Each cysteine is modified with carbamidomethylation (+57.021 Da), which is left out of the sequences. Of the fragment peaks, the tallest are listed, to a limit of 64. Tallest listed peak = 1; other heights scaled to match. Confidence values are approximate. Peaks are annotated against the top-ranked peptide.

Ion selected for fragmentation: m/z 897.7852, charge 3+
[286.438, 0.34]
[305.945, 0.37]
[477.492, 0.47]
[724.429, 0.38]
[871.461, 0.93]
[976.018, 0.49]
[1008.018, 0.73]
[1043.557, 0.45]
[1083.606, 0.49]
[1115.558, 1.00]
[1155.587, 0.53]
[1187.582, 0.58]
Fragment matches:
871.461: y16 2+
1008.018: y18 2+ +CI
1115.558: y21 2+ +GSA
1187.582: y23 2+ +GS
976.018: y18-CH4SO 2+
1155.587: y23-CH4SO 2+
Rank 1: IGM[Oxidation]GSGSACITQEVM[Oxidation]AVGRPQAIAVR (0.60)

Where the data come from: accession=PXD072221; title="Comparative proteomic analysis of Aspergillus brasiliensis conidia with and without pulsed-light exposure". The sample under study is from Aspergillus brasiliensis CBS 101740. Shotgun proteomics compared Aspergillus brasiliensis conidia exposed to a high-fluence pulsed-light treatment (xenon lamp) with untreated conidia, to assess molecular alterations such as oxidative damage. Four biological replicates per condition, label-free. Experimental condition: strain: CBS 101740; material: conidia; treatment: untreated control; dose: 0 J/cm2. The enzyme used for digestion was trypsin. MS/MS acquired on Q Exactive HF.